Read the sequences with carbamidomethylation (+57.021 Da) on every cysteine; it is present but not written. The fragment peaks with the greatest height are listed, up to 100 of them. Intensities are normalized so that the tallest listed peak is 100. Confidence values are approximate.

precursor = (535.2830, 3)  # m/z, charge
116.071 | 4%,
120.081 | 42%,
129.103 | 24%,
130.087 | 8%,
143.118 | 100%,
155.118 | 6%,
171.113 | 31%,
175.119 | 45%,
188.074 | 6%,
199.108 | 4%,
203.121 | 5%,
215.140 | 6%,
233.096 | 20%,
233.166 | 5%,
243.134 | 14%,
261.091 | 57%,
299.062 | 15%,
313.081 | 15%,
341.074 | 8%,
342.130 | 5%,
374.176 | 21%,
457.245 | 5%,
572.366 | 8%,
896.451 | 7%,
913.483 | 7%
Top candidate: AVMELFPEDAGLRR
Confidence: good
Not ruled out: none
Mods: none; Molecular formula: C70H114N20O21S; Bond coverage: 4 of 13; Measured neutral mass: 1602.827 Da; Order taken from the database: A1-V2, M3-F6, P7-D9, A10-R13
What each peak is: Imm-F 120.081, a2+ 143.118, b2+ 171.113, y1+ 175.119, int. EL-CO 215.140, int. ME-CO 233.096, int. EL 243.134, int. ME 261.091, int. PED 342.130, int. MEL 374.176, y8++ 457.245, y5+ 572.366, y8-NH3+ 896.451, y8+ 913.483

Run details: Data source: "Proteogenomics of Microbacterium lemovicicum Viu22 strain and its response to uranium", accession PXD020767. The sample was taken from Microbacterium sp. LEw-1055. The sample: strain: Viu22. Proteolytic enzyme: trypsin. MS/MS acquired on Q Exactive HF.